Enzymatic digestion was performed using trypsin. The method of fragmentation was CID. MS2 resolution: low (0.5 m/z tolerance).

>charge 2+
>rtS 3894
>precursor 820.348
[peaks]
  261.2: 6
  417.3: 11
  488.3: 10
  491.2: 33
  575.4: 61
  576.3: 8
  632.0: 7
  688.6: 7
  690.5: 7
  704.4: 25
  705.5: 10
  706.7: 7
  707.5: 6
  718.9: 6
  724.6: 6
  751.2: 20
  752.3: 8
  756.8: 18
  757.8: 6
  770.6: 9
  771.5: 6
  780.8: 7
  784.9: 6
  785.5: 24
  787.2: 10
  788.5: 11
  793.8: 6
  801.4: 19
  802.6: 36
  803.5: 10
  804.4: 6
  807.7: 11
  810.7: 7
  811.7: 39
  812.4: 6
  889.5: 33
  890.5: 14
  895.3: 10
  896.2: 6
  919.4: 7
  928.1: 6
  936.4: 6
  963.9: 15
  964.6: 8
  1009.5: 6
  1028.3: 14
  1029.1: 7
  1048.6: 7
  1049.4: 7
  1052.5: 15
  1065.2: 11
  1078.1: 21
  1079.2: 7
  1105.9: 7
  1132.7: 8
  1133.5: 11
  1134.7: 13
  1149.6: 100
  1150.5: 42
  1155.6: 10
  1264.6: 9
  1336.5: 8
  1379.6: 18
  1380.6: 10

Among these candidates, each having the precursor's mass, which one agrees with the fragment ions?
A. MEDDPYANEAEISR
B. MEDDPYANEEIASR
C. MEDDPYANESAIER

Answer: C
Totals of matched b and y ions: 13 for A, 13 for B and 16 for C.

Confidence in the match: high
Marked peaks:
- b2, 261.2
- y3, 417.3
- y4, 488.3
- b4, 491.2
- y5, 575.4
- y5 isotope, 576.3
- y12++, 690.5
- y6, 704.4
- y6 isotope, 705.5
- b6, 751.2
- b6 isotope, 752.3
- y7-NH3, 801.4
- p-H2O++, 811.7
- y8, 889.5
- y8 isotope, 890.5
- b8-NH3, 919.4
- b8, 936.4
- y9, 1052.5
- y10, 1149.6
- y10 isotope, 1150.5
- y11, 1264.6
- b12, 1336.5
- y12, 1379.6
- y12 isotope, 1380.6